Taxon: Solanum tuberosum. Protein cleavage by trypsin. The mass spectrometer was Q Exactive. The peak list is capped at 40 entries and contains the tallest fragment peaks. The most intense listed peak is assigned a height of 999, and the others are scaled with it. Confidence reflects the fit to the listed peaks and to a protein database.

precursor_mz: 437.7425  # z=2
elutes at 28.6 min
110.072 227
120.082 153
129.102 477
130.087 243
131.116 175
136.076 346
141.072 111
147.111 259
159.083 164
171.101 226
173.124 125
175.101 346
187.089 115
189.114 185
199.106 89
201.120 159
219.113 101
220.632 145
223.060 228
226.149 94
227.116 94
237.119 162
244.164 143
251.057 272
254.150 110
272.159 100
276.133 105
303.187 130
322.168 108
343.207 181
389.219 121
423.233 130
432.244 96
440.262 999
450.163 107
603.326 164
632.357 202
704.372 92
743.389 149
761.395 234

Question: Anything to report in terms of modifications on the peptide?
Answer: None.

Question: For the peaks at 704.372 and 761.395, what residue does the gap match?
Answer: The distance between the peaks is 57.023, which fits the residue mass of glycine (G), 57.021.

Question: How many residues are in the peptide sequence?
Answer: It has 8 residues.

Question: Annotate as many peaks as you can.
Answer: 343.207 y3; 440.262 y4; 220.632 y4++; 603.326 y5; 704.372 y6; 761.395 y7; 272.159 b3; 423.233 y4-NH3; 743.389 y7-H2O; 254.150 b3-H2O; 244.164 a3; 136.076 immonium Y

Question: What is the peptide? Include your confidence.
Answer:
  LGTYPPAR (prob. 99%)